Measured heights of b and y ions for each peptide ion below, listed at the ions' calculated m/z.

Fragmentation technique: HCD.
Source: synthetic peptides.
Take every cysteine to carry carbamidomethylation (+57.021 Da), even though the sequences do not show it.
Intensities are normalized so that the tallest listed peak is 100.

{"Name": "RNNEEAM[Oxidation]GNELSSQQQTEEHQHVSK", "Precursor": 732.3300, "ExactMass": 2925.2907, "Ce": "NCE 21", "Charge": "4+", "mz": [234.145, 257.622, 271.151, 322.143, 357.662, 385.194, 431.180, 459.690, 514.237, 516.712, 522.582, 551.592, 581.233, 589.287, 611.794, 637.775, 643.279, 670.315, 675.823, 681.291, 689.323, 714.317, 724.807, 738.334, 739.853, 762.013, 783.369, 826.885, 861.352, 883.427, 918.373, 947.948, 1004.970, 1032.416, 1033.480, 1106.998, 1161.459], "intensity": [1, 1, 1, 2, 9, 2, 22, 5, 5, 12, 2, 3, 65, 9, 2, 17, 15, 4, 6, 7, 7, 23, 4, 9, 5, 6, 26, 100, 12, 62, 6, 23, 8, 3, 23, 4, 7], "ion": ["y(2)", "b(4)++", "b(2)", "b(5)++", "b(6)++", "b(3)", "b(7)++", "b(8)++", "b(4)", "b(9)++", "y(13)+++", "y(14)+++", "b(10)++", "y(15)+++", "y(10)++", "b(11)++", "b(5)", "y(17)+++", "y(11)++", "b(12)++", "y(18)+++", "b(6)", "b(13)++", "y(19)+++", "y(12)++", "y(20)+++", "y(13)++", "y(14)++", "b(7)", "y(15)++", "b(8)", "y(16)++", "y(17)++", "b(9)", "y(18)++", "y(19)++", "b(10)"]}

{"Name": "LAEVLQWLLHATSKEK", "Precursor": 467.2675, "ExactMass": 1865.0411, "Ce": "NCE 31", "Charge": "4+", "mz": [185.128, 276.155, 314.171, 400.717, 413.239, 457.259, 513.801, 526.324, 592.330, 606.840, 654.382, 663.367, 670.870, 727.412, 800.426, 913.510], "intensity": [33, 9, 49, 32, 56, 31, 38, 16, 13, 100, 10, 51, 20, 26, 27, 12], "ion": ["b(2)", "y(2)", "b(3)", "y(7)++", "b(4)", "y(8)++", "y(9)++", "b(5)", "y(5)", "y(10)++", "b(6)", "y(6)", "y(11)++", "y(12)++", "y(7)", "y(8)"]}

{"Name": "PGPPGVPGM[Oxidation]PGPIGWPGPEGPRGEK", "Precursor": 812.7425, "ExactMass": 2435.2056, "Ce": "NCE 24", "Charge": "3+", "mz": [147.113, 155.081, 252.134, 322.180, 349.187, 406.208, 435.227, 505.277, 512.265, 605.304, 633.815, 643.352, 738.883, 806.387, 815.920, 869.448, 926.469, 960.461, 966.475, 1016.009, 1023.522, 1044.520, 1093.047, 1141.573, 1170.084, 1170.598, 1209.601, 1227.619, 1266.623, 1413.698, 1630.834], "intensity": [5, 24, 10, 4, 6, 8, 4, 88, 85, 8, 10, 9, 9, 45, 33, 7, 16, 7, 100, 6, 75, 14, 51, 8, 10, 21, 5, 8, 14, 10, 4], "ion": ["y(1)", "b(2)", "b(3)", "y(6)++", "b(4)", "b(5)", "y(8)++", "b(6)", "y(10)++", "y(11)++", "y(12)++", "y(6)", "y(14)++", "b(9)", "y(16)++", "y(8)", "y(9)", "b(11)", "y(19)++", "y(20)++", "y(10)", "y(21)++", "y(22)++", "y(23)++", "y(24)++", "b(13)", "y(11)", "b(14)", "y(12)", "b(15)", "y(16)"]}

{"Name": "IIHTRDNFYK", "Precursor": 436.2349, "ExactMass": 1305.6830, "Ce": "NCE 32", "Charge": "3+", "mz": [147.113, 227.175, 310.176, 364.234, 425.730, 457.245, 472.235, 540.765, 571.287, 597.307, 686.314, 842.416, 850.453, 943.463, 1080.522], "intensity": [54, 8, 26, 4, 8, 6, 24, 100, 9, 38, 3, 3, 6, 17, 2], "ion": ["y(1)", "b(2)", "y(2)", "b(3)", "b(7)++", "y(3)", "y(7)++", "y(8)++", "y(4)", "y(9)++", "y(5)", "y(6)", "b(7)", "y(7)", "y(8)"]}

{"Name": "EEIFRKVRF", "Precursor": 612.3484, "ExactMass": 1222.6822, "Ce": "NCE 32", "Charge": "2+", "mz": [166.086, 259.092, 483.306, 529.809, 547.827, 549.351], "intensity": [25, 40, 100, 96, 52, 22], "ion": ["y(1)", "b(2)", "y(7)++", "b(8)++", "y(8)++", "y(4)"]}

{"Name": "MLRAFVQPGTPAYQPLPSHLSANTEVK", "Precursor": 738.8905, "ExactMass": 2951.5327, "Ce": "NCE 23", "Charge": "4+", "mz": [147.113, 201.120, 245.132, 246.181, 310.173, 359.707, 374.695, 401.233, 423.736, 464.921, 472.263, 472.270, 499.767, 500.773, 543.283, 551.297, 591.809, 617.992, 619.338, 635.342, 651.674, 661.352, 696.878, 698.031, 703.032, 716.874, 718.407, 745.718, 748.384, 760.907, 780.903, 842.439, 846.465, 861.468, 877.957, 926.484, 977.007, 978.014, 1000.540, 1005.518, 1046.543, 1054.045, 1085.559, 1101.587, 1182.611, 1392.748], "intensity": [3, 1, 2, 6, 1, 7, 1, 3, 51, 1, 6, 6, 2, 12, 5, 41, 12, 100, 13, 1, 7, 2, 32, 10, 56, 3, 32, 2, 7, 4, 2, 12, 79, 5, 9, 98, 7, 5, 4, 4, 7, 39, 1, 25, 7, 5], "ion": ["y(1)", "b(3)++", "b(2)", "y(2)", "b(5)++", "b(6)++", "y(7)++", "b(3)", "b(7)++", "y(13)+++", "b(8)++", "b(4)", "y(9)++", "b(9)++", "y(10)++", "b(10)++", "y(11)++", "y(17)+++", "b(5)", "b(12)++", "y(18)+++", "y(6)", "y(13)++", "b(19)+++", "y(20)+++", "b(13)++", "b(6)", "y(21)+++", "y(7)", "y(14)++", "b(14)++", "y(15)++", "b(7)", "y(8)", "y(16)++", "y(17)++", "y(18)++", "b(18)++", "b(9)", "y(19)++", "b(19)++", "y(20)++", "y(10)", "b(10)", "y(11)", "y(13)"]}

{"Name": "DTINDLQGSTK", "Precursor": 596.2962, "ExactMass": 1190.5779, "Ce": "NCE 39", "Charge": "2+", "mz": [147.113, 217.082, 248.160, 317.182, 330.166, 335.193, 392.214, 444.209, 520.273, 559.236, 633.357, 748.384, 862.427, 975.511], "intensity": [26, 59, 33, 5, 2, 33, 100, 3, 37, 2, 41, 28, 57, 9], "ion": ["y(1)", "b(2)", "y(2)", "y(6)++", "b(3)", "y(3)", "y(4)", "b(4)", "y(5)", "b(5)", "y(6)", "y(7)", "y(8)", "y(9)"]}